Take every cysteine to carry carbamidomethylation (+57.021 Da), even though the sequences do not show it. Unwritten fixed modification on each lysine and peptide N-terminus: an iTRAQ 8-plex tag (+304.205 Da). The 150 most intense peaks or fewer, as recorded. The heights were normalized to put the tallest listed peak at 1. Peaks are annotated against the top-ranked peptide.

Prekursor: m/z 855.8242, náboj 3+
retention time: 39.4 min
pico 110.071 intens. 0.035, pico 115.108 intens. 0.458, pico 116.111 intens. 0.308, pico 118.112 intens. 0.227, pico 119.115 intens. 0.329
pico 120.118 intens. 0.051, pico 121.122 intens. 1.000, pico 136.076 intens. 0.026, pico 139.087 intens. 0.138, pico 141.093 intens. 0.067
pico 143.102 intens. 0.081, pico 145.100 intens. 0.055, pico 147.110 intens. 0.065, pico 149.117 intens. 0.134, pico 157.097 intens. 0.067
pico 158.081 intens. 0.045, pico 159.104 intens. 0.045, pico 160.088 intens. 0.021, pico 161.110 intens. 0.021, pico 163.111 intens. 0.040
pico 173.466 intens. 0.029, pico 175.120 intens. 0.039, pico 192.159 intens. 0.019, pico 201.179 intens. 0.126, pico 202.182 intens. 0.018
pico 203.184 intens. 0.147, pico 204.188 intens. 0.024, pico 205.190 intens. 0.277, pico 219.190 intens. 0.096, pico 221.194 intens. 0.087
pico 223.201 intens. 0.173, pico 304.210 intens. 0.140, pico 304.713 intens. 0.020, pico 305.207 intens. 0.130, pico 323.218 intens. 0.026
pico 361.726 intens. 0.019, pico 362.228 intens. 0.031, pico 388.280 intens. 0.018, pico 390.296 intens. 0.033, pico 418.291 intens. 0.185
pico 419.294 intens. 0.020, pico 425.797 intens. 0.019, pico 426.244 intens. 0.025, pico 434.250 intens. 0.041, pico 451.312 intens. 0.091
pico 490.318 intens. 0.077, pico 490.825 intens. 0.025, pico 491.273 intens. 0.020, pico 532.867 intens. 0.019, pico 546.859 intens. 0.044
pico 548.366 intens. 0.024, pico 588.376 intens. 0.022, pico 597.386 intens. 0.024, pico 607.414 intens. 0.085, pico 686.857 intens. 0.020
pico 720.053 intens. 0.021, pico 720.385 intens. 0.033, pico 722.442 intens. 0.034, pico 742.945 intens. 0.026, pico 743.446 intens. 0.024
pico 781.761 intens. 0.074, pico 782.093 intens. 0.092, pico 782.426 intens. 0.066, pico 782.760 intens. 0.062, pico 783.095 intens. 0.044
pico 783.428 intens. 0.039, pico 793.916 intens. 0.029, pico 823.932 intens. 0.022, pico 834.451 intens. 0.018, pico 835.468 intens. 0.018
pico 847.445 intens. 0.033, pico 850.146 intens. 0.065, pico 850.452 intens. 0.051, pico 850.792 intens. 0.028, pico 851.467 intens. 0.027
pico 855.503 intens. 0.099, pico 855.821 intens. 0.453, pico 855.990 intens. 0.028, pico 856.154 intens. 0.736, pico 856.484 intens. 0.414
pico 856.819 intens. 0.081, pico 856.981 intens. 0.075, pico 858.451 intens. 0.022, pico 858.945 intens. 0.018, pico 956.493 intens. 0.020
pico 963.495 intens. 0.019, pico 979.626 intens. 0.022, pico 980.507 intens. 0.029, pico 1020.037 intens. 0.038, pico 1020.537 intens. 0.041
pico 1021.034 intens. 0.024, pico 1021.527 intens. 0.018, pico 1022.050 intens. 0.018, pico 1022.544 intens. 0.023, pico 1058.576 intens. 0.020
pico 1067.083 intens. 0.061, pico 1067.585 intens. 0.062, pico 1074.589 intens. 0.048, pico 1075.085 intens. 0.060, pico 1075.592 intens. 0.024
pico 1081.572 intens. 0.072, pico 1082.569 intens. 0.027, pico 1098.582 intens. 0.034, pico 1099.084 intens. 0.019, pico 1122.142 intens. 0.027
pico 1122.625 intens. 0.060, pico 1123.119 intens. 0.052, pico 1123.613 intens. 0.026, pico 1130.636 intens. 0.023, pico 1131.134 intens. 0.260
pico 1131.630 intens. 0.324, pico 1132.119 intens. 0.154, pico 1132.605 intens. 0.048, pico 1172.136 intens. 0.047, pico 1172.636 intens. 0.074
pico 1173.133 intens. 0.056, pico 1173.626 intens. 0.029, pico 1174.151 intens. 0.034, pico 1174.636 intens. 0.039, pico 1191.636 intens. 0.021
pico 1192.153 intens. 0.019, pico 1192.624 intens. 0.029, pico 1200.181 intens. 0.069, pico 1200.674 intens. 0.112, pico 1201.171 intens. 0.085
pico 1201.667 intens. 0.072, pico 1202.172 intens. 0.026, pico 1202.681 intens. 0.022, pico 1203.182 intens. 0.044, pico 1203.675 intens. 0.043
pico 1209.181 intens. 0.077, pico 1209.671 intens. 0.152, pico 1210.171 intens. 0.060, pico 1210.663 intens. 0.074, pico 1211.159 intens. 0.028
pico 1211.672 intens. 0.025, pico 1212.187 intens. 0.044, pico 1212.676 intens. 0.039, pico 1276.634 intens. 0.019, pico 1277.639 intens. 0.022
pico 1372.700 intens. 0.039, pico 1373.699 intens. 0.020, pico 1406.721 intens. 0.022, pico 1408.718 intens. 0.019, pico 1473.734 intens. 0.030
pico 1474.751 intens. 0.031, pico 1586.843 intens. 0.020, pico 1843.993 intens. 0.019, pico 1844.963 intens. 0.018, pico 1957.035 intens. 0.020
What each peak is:
451.312  y1
607.414  y2
304.210  y2^2
722.442  y3
361.726  y3^2
851.467  y4
426.244  y4^2
980.507  y5
1081.572  y6
1372.700  y8
686.857  y8^2
1473.734  y9
1586.843  y10
793.916  y10^2
858.451  y11^2
1074.589  y12^2
418.291  b1
425.797  b2^2
979.626  b3
490.318  b3^2
546.859  b4^2
597.386  b5^2
742.945  b7^2
1843.993  b10
834.451  y4-NH3
963.495  y5-NH3
1191.636  y7-H2O
1192.624  y7-NH3
588.376  b5-H2O^2
390.296  a1
850.146  prec-NH3^3
855.821  prec^3
136.076  immonium Y
115.108  reporter
116.111  reporter
118.112  reporter
119.115  reporter
120.118  reporter
121.122  reporter
304.713  y2^2+i
419.294  b1+i
743.446  b7^2+i
856.154  prec^3+i
856.484  prec^3+2i
856.819  prec^3+3i
858.945  y11^2+i
1075.085  y12^2+i
1075.592  y12^2+2i
1082.569  y6+i
1373.699  y8+i
Leading candidate: IKELTYQTEEDRK
Assignment confidence: very strong, 99%
Modified residues: only the fixed ones; Explained intensity: 50%; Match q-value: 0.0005; Neutral mass: 2564.451 Da; Residues whose order the peaks leave open: Y6-Q7

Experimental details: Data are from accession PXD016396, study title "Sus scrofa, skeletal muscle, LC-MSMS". The material is from Sus scrofa domesticus. Muscle lysed in SDS/urea buffer with PMSF, reduced with TCEP, alkylated with iodoacetamide, trypsin digested, iTRAQ 8-plex labelled, pooled and fractionated; nano-LC-MS/MS on an Orbitrap instrument. Sample details: run type: fraction series; strain: Duroc x Landrace x Large White crossbred; material: longissimus dorsi skeletal muscle; multiplexed diets: control (1.31% lysine), lysine deficiency (0.83% lysine), lysine rescue, pooled reference; fraction: 10. The protease used was trypsin. The peptide ions were fragmented by HCD; the mass spectrometer was Orbitrap Fusion.